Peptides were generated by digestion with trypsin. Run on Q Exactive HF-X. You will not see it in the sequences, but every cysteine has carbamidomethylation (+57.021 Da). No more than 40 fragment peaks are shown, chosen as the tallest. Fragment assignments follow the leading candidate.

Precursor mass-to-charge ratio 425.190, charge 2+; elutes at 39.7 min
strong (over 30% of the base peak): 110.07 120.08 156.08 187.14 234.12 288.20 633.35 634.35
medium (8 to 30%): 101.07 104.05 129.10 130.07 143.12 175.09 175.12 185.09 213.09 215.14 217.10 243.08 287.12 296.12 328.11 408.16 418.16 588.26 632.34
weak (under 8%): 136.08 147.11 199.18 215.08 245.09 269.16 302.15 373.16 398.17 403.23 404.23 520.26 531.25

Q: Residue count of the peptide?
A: Residues: 7.

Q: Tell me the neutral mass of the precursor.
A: First m/z − 1.00728, then × 2: 848.365 Da.

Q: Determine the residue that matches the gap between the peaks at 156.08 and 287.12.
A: It works out to 131.04, which fits methionine (M) (residue mass 131.04).

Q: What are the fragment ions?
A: y(1) at 156.08, Imm-F at 120.08, Imm-H at 110.07, a(2) at 234.12, y(2) at 287.12, y(5) at 588.26, y(3) at 418.16, Imm-M at 104.05, internal GLM at 302.15, b(2)-NH3 at 245.09, y(4) at 531.25

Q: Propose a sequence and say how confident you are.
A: NFGLMMH - 99%

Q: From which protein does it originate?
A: Mammaglobin-B (SCGB2A1, O75556, Homo sapiens), residues 76 to 82.

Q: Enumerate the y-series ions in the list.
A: y1, y2, y3, y4 and y5.

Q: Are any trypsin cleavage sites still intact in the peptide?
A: No.

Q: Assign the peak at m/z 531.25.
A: The annotation at m/z 531.25 is y(4), which stands for the last 4 residues (LMMH), charge 1+.